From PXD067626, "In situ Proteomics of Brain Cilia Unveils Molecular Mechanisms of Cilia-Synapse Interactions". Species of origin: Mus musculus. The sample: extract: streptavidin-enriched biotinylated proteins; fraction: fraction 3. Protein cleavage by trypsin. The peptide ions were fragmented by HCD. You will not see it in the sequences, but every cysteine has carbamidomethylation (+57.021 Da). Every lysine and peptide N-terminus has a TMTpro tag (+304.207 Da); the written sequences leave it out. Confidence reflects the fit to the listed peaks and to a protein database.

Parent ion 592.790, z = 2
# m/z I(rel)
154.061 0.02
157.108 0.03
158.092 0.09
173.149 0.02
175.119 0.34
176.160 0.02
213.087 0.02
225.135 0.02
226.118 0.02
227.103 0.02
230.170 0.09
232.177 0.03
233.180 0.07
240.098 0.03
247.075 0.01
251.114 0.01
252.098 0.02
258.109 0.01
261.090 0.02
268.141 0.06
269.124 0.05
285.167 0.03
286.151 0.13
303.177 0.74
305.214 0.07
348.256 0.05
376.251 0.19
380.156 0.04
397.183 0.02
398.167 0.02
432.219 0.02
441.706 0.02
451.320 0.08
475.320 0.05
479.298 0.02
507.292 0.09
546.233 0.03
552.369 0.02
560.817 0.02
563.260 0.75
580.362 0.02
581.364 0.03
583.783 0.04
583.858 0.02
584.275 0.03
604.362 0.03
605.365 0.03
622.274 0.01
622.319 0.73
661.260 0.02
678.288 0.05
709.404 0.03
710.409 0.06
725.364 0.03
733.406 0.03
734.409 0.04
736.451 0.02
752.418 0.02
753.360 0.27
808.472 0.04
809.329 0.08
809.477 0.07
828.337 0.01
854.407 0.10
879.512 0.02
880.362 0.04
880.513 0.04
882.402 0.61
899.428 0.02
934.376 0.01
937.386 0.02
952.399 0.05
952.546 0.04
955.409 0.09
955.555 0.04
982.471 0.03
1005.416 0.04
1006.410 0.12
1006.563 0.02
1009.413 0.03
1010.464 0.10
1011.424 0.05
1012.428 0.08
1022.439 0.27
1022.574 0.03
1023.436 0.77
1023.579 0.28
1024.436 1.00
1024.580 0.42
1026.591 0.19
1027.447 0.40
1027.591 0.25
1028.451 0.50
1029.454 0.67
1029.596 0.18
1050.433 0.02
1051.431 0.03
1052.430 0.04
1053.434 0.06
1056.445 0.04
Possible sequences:
* AMDMEQR, 99%
Mods: only the fixed ones
Monoisotopic mass: 1183.5650 Da
Bond coverage: 6 of 6
Observed mass: 1183.565 Da
Specificity: one end was not made by the enzyme
Interpreted peaks:
| m/z | ion |
|---|---|
| 175.119 | y1 |
| 303.177 | y2 |
| 432.219 | y3 |
| 563.260 | y4 |
| 678.288 | y5 |
| 809.329 | y6 |
| 376.251 | b1 |
| 507.292 | b2 |
| 622.319 | b3 |
| 753.360 | b4 |
| 882.402 | b5 |
| 1010.464 | b6 |
| 157.108 | y1-H2O |
| 158.092 | y1-NH3 |
| 285.167 | y2-H2O |
| 286.151 | y2-NH3 |
| 546.233 | y4-NH3 |
| 661.260 | y5-NH3 |
| 348.256 | a1 |
| 479.298 | a2 |
| 725.364 | a4 |
| 854.407 | a5 |
| 982.471 | a6 |
| 583.783 | parent-H2O++ |
| 584.275 | parent-NH3++ |
| 305.214 | whole tag |